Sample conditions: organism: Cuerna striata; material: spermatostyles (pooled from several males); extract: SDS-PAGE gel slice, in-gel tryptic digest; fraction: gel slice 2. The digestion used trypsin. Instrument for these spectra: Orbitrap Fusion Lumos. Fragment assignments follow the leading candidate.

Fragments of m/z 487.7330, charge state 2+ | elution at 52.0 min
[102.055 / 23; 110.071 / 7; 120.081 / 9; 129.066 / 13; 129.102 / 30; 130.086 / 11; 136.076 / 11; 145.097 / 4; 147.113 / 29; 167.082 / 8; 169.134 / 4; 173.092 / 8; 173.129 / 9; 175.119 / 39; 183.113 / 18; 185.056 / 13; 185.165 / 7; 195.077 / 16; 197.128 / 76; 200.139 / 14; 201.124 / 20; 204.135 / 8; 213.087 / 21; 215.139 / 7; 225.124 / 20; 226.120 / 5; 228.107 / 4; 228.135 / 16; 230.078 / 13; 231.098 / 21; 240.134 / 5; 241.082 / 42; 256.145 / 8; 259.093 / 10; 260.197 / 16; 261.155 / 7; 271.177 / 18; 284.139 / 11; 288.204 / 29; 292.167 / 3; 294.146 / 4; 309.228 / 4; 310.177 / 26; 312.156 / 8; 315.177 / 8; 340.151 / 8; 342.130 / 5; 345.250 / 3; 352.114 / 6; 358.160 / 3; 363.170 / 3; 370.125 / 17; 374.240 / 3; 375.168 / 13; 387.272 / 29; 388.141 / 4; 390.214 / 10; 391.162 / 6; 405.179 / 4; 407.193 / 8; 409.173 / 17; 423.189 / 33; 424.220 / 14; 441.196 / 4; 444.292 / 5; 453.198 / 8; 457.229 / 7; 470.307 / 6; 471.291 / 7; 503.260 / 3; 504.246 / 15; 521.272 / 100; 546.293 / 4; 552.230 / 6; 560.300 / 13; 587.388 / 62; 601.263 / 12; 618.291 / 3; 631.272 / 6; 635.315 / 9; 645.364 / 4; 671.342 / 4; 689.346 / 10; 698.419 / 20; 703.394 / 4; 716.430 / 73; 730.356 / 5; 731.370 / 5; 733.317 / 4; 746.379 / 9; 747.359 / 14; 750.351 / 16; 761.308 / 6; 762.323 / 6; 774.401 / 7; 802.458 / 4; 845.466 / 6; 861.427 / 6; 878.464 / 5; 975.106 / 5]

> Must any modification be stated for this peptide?
Yes. What should be reported: cyclisation to pyroglutamate on the N-terminus.

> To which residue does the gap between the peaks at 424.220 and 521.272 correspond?
Gap: 97.052 | Match: proline (P) | Residue mass: 97.053

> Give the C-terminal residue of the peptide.
K, lysine.

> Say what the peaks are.
y_1-H2O+ = 129.102, y_1-NH3+ = 130.086, Y immonium = 136.076, y_1+ = 147.113, a_2+ = 197.128, b_2+ = 225.124, y_2-H2O+ = 292.167, y_2+ = 310.177, a_3+ = 312.156, b_3+ = 340.151, int PNY = 375.168, y_3-NH3+ = 407.193, y_3+ = 424.220, y_4-H2O+ = 503.260, y_4-NH3+ = 504.246, y_4+ = 521.272, y_5-NH3+ = 618.291, y_5+ = 635.315, y_6-NH3+ = 733.317

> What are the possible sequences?
[-17.0265]-QIDNPNYK
Chance of being right: 0.99

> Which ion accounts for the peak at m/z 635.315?
For m/z 635.315, the assignment is y_5+: the last 5 residues (NPNYK), charge 1+.

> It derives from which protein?
Calreticulin (g.21895, A0A1B6GKB2, Cuerna arida), residues 35 to 42.

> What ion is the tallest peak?
m/z 521.272: y_4+, the last 4 residues (PNYK), charge 1+.

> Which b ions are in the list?
b2 and b3.